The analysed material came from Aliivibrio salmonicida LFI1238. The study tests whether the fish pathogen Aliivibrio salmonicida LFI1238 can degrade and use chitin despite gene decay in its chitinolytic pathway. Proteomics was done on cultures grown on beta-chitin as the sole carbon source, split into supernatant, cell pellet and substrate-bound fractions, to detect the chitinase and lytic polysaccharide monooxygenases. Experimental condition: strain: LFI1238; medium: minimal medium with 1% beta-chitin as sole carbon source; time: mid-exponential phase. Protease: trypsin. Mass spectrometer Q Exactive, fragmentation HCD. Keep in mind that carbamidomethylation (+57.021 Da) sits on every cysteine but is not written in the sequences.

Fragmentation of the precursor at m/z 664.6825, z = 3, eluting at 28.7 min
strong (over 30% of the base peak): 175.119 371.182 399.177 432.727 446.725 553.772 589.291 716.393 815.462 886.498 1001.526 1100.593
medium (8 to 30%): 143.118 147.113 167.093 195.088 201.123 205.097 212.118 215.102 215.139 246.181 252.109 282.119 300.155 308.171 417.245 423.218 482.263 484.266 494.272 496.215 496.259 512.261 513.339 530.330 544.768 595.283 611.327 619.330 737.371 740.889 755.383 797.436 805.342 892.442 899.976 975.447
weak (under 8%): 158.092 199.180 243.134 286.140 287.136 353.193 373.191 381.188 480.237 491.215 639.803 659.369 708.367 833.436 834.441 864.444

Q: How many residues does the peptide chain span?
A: The peptide has 19 residues.

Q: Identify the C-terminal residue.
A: Arginine [R].

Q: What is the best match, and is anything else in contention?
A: FGGHIVSGHVDAVGEIIER
How sure: 99%

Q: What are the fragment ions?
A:
ion	m/z
y1-17	158.09
GH-28 internal	167.09
y1	175.12
GH internal	195.09
b2	205.10
VD internal	215.10
EI-28 internal	215.14
EI internal	243.13
GGH internal	252.11
SGH internal	282.12
VDA internal	286.14
y2-17	287.14
GEI internal	300.16
GHI internal	308.17
a4	371.18
VSGH internal	381.19
b4	399.18
y3	417.25
b9^2	446.73
a5	484.27
b10^2	496.26
b5	512.26
y4	530.33
b11-18^2	544.77
b11^2	553.77
b12^2	589.29
b6	611.33
y11^2	619.33
y5	659.37
y6	716.39
b8-18	737.37
y14^2	740.89
b8	755.38
y15^2	797.44
y7	815.46
a9	864.44
y8	886.50
b9	892.44
y9	1001.53
y10	1100.59

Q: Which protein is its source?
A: Riboflavin synthase (ribC, B6EI97), residues 94 to 112.

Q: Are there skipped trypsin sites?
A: Zero missed sites.

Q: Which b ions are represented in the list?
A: b2, b4, b5, b6, b8, b9, b10, b11 and b12.